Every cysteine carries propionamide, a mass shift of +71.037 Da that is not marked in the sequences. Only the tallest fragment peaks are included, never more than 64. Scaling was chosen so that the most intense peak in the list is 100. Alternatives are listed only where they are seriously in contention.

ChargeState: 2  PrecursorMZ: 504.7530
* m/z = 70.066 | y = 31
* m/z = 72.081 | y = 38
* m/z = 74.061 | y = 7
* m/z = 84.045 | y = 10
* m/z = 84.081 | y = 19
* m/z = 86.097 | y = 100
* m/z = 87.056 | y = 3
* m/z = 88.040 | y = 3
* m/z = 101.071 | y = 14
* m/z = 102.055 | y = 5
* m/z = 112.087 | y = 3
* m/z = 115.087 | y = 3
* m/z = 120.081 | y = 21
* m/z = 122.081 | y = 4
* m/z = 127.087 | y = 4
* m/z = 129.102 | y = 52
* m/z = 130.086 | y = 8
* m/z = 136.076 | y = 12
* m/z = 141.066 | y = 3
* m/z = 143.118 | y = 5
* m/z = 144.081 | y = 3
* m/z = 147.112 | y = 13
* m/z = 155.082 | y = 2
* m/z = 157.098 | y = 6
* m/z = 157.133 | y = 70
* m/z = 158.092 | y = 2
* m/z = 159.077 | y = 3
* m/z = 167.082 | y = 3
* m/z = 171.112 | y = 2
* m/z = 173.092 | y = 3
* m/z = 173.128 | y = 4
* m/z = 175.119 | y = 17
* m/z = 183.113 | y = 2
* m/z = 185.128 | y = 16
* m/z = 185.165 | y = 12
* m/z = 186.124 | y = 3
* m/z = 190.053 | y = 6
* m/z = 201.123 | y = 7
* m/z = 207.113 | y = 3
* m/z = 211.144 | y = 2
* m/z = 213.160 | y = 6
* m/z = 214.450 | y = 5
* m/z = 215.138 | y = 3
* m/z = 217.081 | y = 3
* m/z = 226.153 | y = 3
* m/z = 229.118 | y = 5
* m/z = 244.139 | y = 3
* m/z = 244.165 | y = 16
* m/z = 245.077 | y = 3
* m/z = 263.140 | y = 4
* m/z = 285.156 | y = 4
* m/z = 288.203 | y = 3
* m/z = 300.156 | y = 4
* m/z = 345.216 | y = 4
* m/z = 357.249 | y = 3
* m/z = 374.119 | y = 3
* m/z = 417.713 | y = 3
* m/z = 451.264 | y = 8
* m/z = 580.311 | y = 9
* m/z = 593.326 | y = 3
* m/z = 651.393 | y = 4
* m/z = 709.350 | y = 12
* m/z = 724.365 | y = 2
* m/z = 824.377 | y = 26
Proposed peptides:
- ALDEEYLR (almost certain, 99%)
Formula: C44H69N11O16
Calculated mass: 1007.4924 Da
Explained intensity: 49%
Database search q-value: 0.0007
Order not fixed by the main ion series: A1-L2
Ions assigned:
84.045	Imm-E-H2O
86.097	Imm-L/I
88.040	Imm-D
102.055	Imm-E
112.087	Imm-R-NH3
136.076	Imm-Y
157.133	a2
158.092	y1-NH3
175.119	y1
185.128	b2
201.123	internal-LD-CO
217.081	internal-DE-CO
229.118	internal-LD
245.077	internal-DE
288.203	y2
300.156	b3
374.119	internal-DEE
451.264	y3
580.311	y4
709.350	y5
824.377	y6

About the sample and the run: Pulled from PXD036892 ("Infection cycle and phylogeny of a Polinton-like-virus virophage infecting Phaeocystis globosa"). Recorded for this sample: method: Q Exactive HF. Digestion protease: trypsin. Peptide fragmentation: HCD.